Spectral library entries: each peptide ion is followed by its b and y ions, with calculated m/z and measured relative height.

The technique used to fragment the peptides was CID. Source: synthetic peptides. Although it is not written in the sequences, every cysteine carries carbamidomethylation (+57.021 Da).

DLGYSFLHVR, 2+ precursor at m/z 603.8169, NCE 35
175.119	55	y1
229.118	132	b2
274.187	99	y2
286.140	209	b3
336.203	22	y5^2
379.719	44	y6^2
411.246	318	y3
449.203	77	b4
461.251	165	y7^2
467.227	33	b8^2
489.761	999	y8^2
516.761	99	b9^2
524.330	209	y4
536.235	340	b5
546.303	768	y9^2
671.399	340	y5
683.304	110	b6
758.431	790	y6
796.388	99	b7
921.494	121	y7
933.446	88	b8
978.516	307	y8
1032.515	99	b9

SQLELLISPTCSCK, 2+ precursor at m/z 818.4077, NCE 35
329.182	10	b3
394.175	20	y3
458.225	20	b4
554.206	40	y4
571.309	60	b5
684.393	230	b6
710.862	10	y12^2
752.307	400	y6
797.477	440	b7
839.339	999	y7
884.509	170	b8
952.423	320	y8
1065.507	150	y9
1082.609	10	b10
1178.591	60	y10
1242.640	20	b11
1307.633	20	y11
1420.717	20	y12
1489.703	10	b13

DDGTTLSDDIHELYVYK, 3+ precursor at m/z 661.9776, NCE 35
231.061	70	b2
288.083	30	b3
343.200	30	y5^2
389.130	100	b4
476.250	40	y7^2
490.178	20	b5
532.792	200	y8^2
585.749	70	b11^2
590.306	40	y9^2
603.262	60	b6
647.819	80	y10^2
650.270	949	b12^2
690.294	20	b7
691.335	569	y11^2
747.877	460	y12^2
798.401	999	y13^2
814.435	20	y6
848.925	130	y14^2
877.436	599	y15^2
920.348	20	b9
951.493	20	y7

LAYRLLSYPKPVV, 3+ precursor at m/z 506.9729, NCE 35
185.128	40	b2
270.181	90	y5^2
314.207	30	y3
351.713	220	y6^2
365.734	100	b6^2
395.229	40	y7^2
409.250	40	b7^2
442.302	20	y4
451.771	40	y8^2
490.782	140	b8^2
539.355	460	y5
586.364	30	y10^2
617.377	30	b5
651.882	30	b11^2
667.895	619	y11^2
701.416	999	b12^2
702.419	500	y6
703.414	170	y12^2
730.461	70	b6
789.451	110	y7
817.493	80	b7
980.556	100	b8

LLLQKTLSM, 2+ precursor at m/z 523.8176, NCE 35
150.058	30	y1
227.175	470	b2
237.090	250	y2
340.259	120	b3
350.174	20	y3
410.733	719	y7^2
449.292	70	b8^2
451.222	40	y4
467.276	80	y8^2
468.318	110	b4
579.317	280	y5
596.413	30	b5
697.461	50	b6
707.376	440	y6
810.545	320	b7
820.460	999	y7
897.577	240	b8
933.544	40	y8

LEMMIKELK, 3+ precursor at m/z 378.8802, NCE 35
130.602	10	y2^2
147.113	20	y1
243.134	160	b2
260.197	140	y2
315.713	10	y5^2
389.239	10	y3
438.222	50	b7^2
446.753	999	y7^2
505.215	10	b4
511.275	410	y8^2
517.334	30	y4
618.299	10	b5
630.419	40	y5
746.394	10	b6
761.459	20	y6

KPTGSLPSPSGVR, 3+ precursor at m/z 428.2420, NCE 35
226.155	36	b2
258.150	518	y5^2
292.674	36	b6^2
331.209	54	y3
341.200	999	b7^2
350.193	482	y7^2
384.716	500	b8^2
406.735	71	y8^2
418.241	161	y4
471.256	89	b5
476.759	36	b10^2
515.294	410	y5
529.285	18	y11^2
584.340	945	b6
602.326	71	y6
681.393	143	b7
699.378	54	y7
768.425	178	b8

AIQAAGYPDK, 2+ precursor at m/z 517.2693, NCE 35
147.113	10	y1
185.128	180	b2
262.140	30	y2
313.187	350	b3
325.661	10	y6^2
359.193	879	y3
384.224	300	b4
425.209	999	y8^2
455.261	539	b5
481.751	60	y9^2
522.256	80	y4
579.277	879	y5
650.314	420	y6
675.346	649	b7
721.352	679	y7
772.399	50	b8
849.410	509	y8
887.426	70	b9